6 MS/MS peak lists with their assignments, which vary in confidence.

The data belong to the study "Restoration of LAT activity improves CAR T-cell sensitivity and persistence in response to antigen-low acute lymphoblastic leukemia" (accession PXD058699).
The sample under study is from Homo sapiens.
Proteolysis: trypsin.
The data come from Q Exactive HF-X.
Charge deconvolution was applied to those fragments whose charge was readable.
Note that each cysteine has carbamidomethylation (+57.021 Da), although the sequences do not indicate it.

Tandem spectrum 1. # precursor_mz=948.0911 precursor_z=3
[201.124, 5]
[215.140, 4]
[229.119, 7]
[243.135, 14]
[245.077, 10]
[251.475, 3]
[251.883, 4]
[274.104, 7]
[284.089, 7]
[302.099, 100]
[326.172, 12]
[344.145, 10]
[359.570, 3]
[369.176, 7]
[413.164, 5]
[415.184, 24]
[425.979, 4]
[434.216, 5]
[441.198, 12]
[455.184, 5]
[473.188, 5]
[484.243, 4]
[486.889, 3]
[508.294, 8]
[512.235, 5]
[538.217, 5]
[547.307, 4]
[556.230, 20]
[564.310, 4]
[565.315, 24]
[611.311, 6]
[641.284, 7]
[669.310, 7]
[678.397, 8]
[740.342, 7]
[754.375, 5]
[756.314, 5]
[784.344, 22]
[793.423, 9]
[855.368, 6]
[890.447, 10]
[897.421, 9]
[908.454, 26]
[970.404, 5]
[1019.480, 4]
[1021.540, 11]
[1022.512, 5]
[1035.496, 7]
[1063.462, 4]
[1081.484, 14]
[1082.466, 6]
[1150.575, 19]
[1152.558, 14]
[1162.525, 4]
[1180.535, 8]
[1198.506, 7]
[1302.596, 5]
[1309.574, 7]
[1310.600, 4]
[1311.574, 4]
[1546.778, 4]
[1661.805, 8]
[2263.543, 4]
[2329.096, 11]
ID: DGELPVEDDIDLS[Phospho]DVELDDLGK[Label:2H(4)]DEL - 99%
Fragment annotation: VE-CO internal (201.124), VE internal (229.119), y2-H2O (243.135), ED internal (245.077), a3 (274.104), b3-H2O (284.089), b3 (302.099), PVE internal (326.172), VED internal (344.145), b4 (415.184), GK[Label:2H(4)]DE internal (434.216), PVED internal (441.198), EDDI internal (473.188), a5 (484.243), y4 (508.294), b5 (512.235), y5-H2O (547.307), y5 (565.315), b6 (611.311), PVEDDI internal (669.310), y6 (678.397), b7 (740.342), y7 (793.423), b8 (855.368), y8-H2O (890.447), y8 (908.454), b9 (970.404), y9 (1021.540), y10 (1150.575), b11 (1198.506), b12 (1311.574), y14-H3PO4 (1546.778), y15-H3PO4 (1661.805)

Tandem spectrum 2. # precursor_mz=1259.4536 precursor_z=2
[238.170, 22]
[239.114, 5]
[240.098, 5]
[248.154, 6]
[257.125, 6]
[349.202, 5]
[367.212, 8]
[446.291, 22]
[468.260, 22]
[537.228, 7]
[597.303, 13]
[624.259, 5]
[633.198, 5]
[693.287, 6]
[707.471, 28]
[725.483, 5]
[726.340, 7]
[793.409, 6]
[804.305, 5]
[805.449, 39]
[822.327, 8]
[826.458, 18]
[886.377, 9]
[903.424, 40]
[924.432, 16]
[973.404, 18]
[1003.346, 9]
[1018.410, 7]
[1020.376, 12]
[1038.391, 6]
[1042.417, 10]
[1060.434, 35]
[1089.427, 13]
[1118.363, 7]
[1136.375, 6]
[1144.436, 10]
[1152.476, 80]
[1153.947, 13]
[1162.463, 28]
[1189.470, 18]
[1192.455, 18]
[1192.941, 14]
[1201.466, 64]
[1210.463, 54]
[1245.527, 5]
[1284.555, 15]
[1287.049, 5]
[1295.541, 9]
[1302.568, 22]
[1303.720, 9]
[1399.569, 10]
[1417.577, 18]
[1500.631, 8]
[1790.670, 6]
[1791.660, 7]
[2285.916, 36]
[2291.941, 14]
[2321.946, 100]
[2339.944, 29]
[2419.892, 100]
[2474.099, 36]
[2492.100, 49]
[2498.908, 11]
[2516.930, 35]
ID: K[Label:2H(4)]DECSS[Phospho]ET[Phospho]DLESSCEETESK[Label:2H(4)] - 90% or K[Label:2H(4)]DECS[Phospho]SET[Phospho]DLESSCEETESK[Label:2H(4)] - 5%
Fragment annotation (first sequence): y2 (238.170), b2 (248.154), a3 (349.202), y3 (367.212), y4 (468.260), b4 (537.228), y5 (597.303), b5 (624.259), b6-H3PO4 (693.287), y6 (726.340), b7-H3PO4 (822.327), y7 (886.377), y8 (973.404), b8-H3PO4 (1003.346), y9 (1060.434), b9-H3PO4 (1118.363), y10 (1189.470), precursor-H3PO4^2+ (1210.463), y11-H2O (1284.555), y11 (1302.568), y12-H2O (1399.569), y13-H3PO4 (1500.631)

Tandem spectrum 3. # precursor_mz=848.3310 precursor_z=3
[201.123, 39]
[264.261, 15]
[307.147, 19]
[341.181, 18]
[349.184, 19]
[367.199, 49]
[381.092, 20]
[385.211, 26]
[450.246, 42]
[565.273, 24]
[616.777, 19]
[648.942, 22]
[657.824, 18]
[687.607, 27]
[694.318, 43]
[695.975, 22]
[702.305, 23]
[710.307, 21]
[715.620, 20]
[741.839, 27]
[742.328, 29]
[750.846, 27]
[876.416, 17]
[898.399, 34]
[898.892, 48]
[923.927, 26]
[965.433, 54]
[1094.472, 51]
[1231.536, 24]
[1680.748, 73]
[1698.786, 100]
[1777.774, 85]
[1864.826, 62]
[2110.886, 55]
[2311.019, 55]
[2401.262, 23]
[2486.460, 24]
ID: DWSQNM[Oxidation]YFNCSEDNPS[Phospho]R[Label:13C(6)]ER[Label:13C(6)] - 10% or DWSQNM[Oxidation]YFNCS[Phospho]EDNPSR[Label:13C(6)]ER[Label:13C(6)] - 10% or DWS[Phospho]QNM[Oxidation]YFNCSEDNPSR[Label:13C(6)]ER[Label:13C(6)] - 10%
Fragment annotation (first sequence): y7 (965.433), y8 (1094.472)

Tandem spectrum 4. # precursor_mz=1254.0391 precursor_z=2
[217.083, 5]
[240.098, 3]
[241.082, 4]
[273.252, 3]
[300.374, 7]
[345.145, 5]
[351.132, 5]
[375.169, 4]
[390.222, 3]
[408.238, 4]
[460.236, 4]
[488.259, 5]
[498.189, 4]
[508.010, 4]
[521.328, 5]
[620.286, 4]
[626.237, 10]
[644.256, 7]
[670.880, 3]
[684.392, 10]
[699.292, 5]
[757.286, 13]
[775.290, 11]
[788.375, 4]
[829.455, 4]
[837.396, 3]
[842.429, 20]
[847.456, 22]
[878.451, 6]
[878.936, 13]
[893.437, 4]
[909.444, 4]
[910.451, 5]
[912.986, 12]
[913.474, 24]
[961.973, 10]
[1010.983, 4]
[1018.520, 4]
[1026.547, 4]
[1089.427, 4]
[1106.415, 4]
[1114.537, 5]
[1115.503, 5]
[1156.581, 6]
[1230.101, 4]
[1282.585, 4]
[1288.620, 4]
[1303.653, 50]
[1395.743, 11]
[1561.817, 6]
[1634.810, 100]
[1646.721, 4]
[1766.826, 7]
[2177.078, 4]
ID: ESTS[Phospho]EQMPSFPEMVYYIQEK[Label:2H(4)] - 50% or EST[Phospho]SEQMPSFPEMVYYIQEK[Label:2H(4)] - 35% or ES[Phospho]TSEQMPSFPEMVYYIQEK[Label:2H(4)] - 5%
Fragment annotation (first sequence): b2 (217.083), y3-H2O (390.222), y3 (408.238), y4 (521.328), b6-H3PO4 (644.256), y5 (684.392), b7-H3PO4 (775.290), y6-H2O (829.455), y6 (847.456), y10 (1303.653), y13 (1634.810)

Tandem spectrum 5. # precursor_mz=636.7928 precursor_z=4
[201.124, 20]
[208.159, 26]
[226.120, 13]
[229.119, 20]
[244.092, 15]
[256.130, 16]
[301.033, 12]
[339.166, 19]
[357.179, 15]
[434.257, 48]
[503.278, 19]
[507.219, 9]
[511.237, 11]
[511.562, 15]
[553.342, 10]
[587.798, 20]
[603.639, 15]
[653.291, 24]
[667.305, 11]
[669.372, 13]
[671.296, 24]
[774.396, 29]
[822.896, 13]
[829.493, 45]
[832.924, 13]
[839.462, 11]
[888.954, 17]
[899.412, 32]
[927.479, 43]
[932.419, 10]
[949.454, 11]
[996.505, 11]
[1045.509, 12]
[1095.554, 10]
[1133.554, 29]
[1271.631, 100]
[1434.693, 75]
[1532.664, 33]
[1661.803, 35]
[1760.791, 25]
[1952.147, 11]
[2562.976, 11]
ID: GPTTGEGALDLSDVHS[Phospho]PPK[Label:2H(4)]S[Phospho]PEGK[Label:2H(4)] - 90% or GPTTGEGALDLS[Phospho]DVHSPPK[Label:2H(4)]S[Phospho]PEGK[Label:2H(4)] - 5%
Fragment annotation (first sequence): LS internal (201.124), y2 (208.159), LD internal (229.119), GEG internal (244.092), b3 (256.130), b4-H2O (339.166), b4 (357.179), y4 (434.257), y5-H3PO4 (503.278), y13^3+ (511.562), b8-H2O (653.291), b8 (671.296), y14-H3PO4^2+ (774.396), y8-H3PO4 (829.493), b10 (899.412), y8 (927.479), y9-H3PO4 (996.505), y20-H3PO4^2+ (1045.509), y10-H3PO4 (1133.554), y13-H3PO4 (1434.693), y13 (1532.664), y15 (1760.791)

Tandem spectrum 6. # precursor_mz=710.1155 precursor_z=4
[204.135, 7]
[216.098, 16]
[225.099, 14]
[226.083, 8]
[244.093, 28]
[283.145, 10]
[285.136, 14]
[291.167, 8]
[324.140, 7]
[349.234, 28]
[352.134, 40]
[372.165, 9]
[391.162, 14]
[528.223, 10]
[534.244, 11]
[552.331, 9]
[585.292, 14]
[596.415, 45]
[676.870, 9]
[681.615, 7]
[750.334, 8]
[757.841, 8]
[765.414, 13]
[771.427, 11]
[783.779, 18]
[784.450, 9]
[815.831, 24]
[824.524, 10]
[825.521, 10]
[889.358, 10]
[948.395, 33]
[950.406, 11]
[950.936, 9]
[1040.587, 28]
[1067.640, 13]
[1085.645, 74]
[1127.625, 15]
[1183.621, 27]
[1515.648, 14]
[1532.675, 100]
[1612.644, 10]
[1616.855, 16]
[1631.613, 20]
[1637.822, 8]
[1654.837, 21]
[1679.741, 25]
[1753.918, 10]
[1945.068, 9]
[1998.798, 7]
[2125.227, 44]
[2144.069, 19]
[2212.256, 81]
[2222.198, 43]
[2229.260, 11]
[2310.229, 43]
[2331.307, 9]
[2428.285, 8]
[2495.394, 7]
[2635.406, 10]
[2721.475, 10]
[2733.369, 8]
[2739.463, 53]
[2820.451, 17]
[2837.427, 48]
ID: NEFHS[Phospho]PIGLTR[Label:13C(6)]PSPDER[Label:13C(6)]ESPSVK[Label:2H(4)]R[Label:13C(6)] - 30% or NEFHSPIGLTR[Label:13C(6)]PS[Phospho]PDER[Label:13C(6)]ESPSVK[Label:2H(4)]R[Label:13C(6)] - 15% or NEFHSPIGLTR[Label:13C(6)]PSPDER[Label:13C(6)]ES[Phospho]PSVK[Label:2H(4)]R[Label:13C(6)] - 10% or NEFHSPIGLT[Phospho]R[Label:13C(6)]PSPDER[Label:13C(6)]ESPSVK[Label:2H(4)]R[Label:13C(6)] - 5%
Fragment annotation (first sequence): a2 (216.098), b2-H2O (226.083), b2 (244.093), b3 (391.162), b4 (528.223), y9^2+ (552.331), y5 (596.415), y9-H2O (1085.645), y19-H2O (2125.227), b19-H3PO4 (2144.069), y20-H3PO4 (2212.256), y20 (2310.229)